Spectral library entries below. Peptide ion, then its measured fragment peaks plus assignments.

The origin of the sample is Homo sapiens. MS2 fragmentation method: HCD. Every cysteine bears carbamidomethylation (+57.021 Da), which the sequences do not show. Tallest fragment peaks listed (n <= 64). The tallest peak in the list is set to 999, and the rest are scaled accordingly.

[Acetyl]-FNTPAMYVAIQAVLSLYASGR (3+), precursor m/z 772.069
136.076 : 493 [imm. Y] / 185.128 : 79 [internal AI] / 200.102 : 117 [internal QA] / 232.140 : 81 [y(2)] / 242.150 : 213 [internal IQ] / 254.662 : 107 /
260.138 : 168 / 286.759 : 85 / 288.133 : 358 / 302.148 : 82 [y(3)-NH3] / 313.186 : 153 [internal AIQ] / 316.132 : 364 /
319.171 : 208 [y(3)] / 352.656 : 292 / 389.179 : 223 / 390.210 : 281 [y(4)] / 428.220 : 210 / 434.186 : 257 /
442.205 : 160 / 451.197 : 80 / 469.726 : 316 / 479.192 : 186 / 483.721 : 437 / 488.514 : 88 /
519.242 : 429 / 527.290 : 85 / 550.263 : 137 / 553.273 : 424 [y(5)] / 557.272 : 370 / 558.268 : 79 /
578.261 : 167 / 649.295 : 253 / 666.350 : 259 [y(6)] / 686.289 : 160 [b(6)-H2O] / 704.306 : 534 [b(6)] / 707.849 : 105 /
730.789 : 79 / 741.671 : 77 / 753.387 : 999 [y(7)] / 762.378 : 130 / 842.981 : 106 / 866.472 : 772 [y(8)] /
867.367 : 463 [b(7)] / 883.488 : 84 / 915.032 : 86 / 934.021 : 170 / 959.381 : 99 / 965.540 : 558 [y(9)] /
966.419 : 160 / 982.999 : 116 / 1036.575 : 628 [y(10)] / 1037.460 : 321 / 1037.561 : 143 / 1145.189 : 82 /
1155.558 : 100 / 1164.636 : 366 [y(11)] / 1196.430 : 85 / 1317.117 : 77 / 1348.728 : 132 / 1530.670 : 78 /
1609.484 : 89 / 1659.991 : 87 / 1719.662 : 87 / 1854.959 : 77
Conf.: 0.99

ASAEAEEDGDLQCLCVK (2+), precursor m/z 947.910
101.072 : 189 [imm. Q] / 102.055 : 132 [imm. E] / 110.071 : 269 / 120.081 : 320 / 126.055 : 326 / 129.066 : 83 /
129.102 : 999 [y(1)-H2O] / 130.065 : 89 / 130.086 : 273 [y(1)-NH3] / 131.081 : 88 [a(2)] / 133.042 : 80 [imm. C(cam)] / 136.076 : 341 /
138.055 : 850 / 141.066 : 134 [b(2)-H2O] / 141.102 : 116 / 143.081 : 77 / 143.118 : 71 / 144.065 : 76 /
147.113 : 311 [y(1)] / 155.081 : 111 / 157.083 : 98 / 157.133 : 231 / 159.076 : 318 [b(2)] / 167.081 : 314 /
168.065 : 107 / 169.097 : 99 / 173.092 : 236 / 175.118 : 319 / 178.053 : 228 / 185.128 : 295 /
201.086 : 742 / 204.086 : 129 / 210.025 : 94 / 212.103 : 666 [b(3)-H2O] / 213.087 : 113 / 230.113 : 130 [b(3)] /
232.112 : 83 / 246.181 : 84 [y(2)] / 272.123 : 354 [internal AEA] / 274.120 : 104 / 275.080 : 83 / 288.118 : 130 [internal SAE] /
312.121 : 72 / 313.151 : 75 / 341.146 : 264 [b(4)-H2O] / 359.157 : 388 [b(4)] / 402.182 : 74 [internal LQC] / 406.211 : 397 [y(3)] /
415.181 : 102 / 434.151 : 87 [internal CLC] / 519.295 : 93 [y(4)] / 549.262 : 81 / 665.317 : 81 / 679.322 : 334 [y(5)] /
801.278 : 87 / 804.671 : 82 / 807.381 : 214 [y(6)] / 819.316 : 86 / 846.936 : 80 / 920.461 : 132 [y(7)] /
1042.469 : 117 / 1043.470 : 208 / 1092.502 : 262 [y(9)] / 1207.532 : 343 [y(10)]
Conf.: 0.99

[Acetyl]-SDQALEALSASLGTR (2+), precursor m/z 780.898
101.071 : 52 [imm. Q] / 110.071 : 215 / 120.081 : 590 / 129.102 : 454 / 130.065 : 80 / 130.086 : 60 /
133.061 : 45 / 136.076 : 329 / 147.112 : 199 / 175.119 : 315 [y(1)] / 175.471 : 41 / 185.128 : 73 [internal AL] /
187.143 : 81 / 190.053 : 93 / 197.128 : 61 / 200.102 : 52 [internal QA] / 201.123 : 66 [internal LS] / 215.138 : 62 /
219.214 : 90 / 219.235 : 58 / 227.065 : 189 [b(2)-H2O] / 228.135 : 74 / 228.489 : 55 / 233.168 : 51 /
244.092 : 466 [internal DQ] / 261.157 : 47 / 262.103 : 63 / 262.150 : 49 / 329.191 : 175 / 333.187 : 188 [y(3)] /
373.135 : 533 [b(3)] / 444.172 : 999 [b(4)] / 446.266 : 80 [y(4)] / 488.862 : 55 / 533.302 : 232 [y(5)] / 557.253 : 258 [b(5)] /
558.267 : 54 / 572.319 : 53 / 604.338 : 239 [y(6)] / 686.298 : 169 [b(6)] / 691.372 : 384 [y(7)] / 692.366 : 88 /
718.284 : 46 / 747.036 : 61 / 757.330 : 187 [b(7)] / 792.268 : 52 / 804.448 : 208 [y(8)] / 875.493 : 413 [y(9)] /
969.554 : 141 / 1004.535 : 325 [y(10)] / 1117.602 : 286 [y(11)] / 1188.643 : 64 [y(12)] / 1309.873 : 61
Conf.: 0.99